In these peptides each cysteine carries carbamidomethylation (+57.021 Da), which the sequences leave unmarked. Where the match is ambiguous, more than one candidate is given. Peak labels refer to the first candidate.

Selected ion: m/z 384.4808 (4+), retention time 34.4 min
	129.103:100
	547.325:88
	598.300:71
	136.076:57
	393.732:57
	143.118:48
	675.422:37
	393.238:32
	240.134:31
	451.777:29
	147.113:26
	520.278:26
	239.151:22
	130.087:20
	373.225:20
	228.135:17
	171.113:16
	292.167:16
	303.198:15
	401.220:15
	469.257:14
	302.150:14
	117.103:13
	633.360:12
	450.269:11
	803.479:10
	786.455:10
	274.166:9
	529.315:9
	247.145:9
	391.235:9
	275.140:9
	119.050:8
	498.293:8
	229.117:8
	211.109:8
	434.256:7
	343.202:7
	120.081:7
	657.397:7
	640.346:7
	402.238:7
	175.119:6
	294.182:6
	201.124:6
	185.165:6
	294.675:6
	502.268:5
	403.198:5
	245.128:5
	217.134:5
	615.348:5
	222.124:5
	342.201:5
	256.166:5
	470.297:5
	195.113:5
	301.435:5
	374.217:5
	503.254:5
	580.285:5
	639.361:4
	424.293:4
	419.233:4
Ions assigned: {"y(1) +K": 147.11, "y(4) +FGV": 450.27, "y(5) +P": 547.33, "y(5) 2+": 274.17, "y(6) +K": 675.42, "y(7) +Q": 803.48, "y(8) 2+ +V": 451.78, "b(2) +YK": 292.17, "b(3) +V": 391.24, "b(4) +E": 520.28, "b(5) +I": 633.36, "y(1)-H2O": 129.10, "y(1)-NH3": 130.09, "y(7)-NH3": 786.46, "y(7)-NH3 2+": 393.73, "b(2)-NH3": 275.14, "b(3)-H2O": 373.23, "b(4)-H2O": 502.27, "b(4)-NH3": 503.25, "b(5)-H2O": 615.35, "internal VE-CO": 201.12, "internal VE-H2O": 211.11, "internal PF-CO": 217.13, "internal VQ": 228.14, "internal VE": 229.12, "internal PF": 245.13, "internal PFG": 302.15, "internal VEI": 342.20, "internal PFGV": 401.22, "internal KVEI": 470.30, "Imm-F": 120.08, "Imm-Y": 136.08}
Candidates, best first:
* YKVEIVQKPFGVK, firm, 99%
PTMs: none
Formula: C74H119N17O18
Theoretical neutral mass: 1533.8919 Da
Matched intensity: 62%
Cleavages seen: 9 of 12
Source protein: Sucrase-isomaltase, intestinal (si, A0AC58HWA7)

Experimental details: Sample origin: Danio rerio. The sample: material: gastrointestinal tract. Proteolysis: trypsin. Instrument: Q Exactive HF, HCD.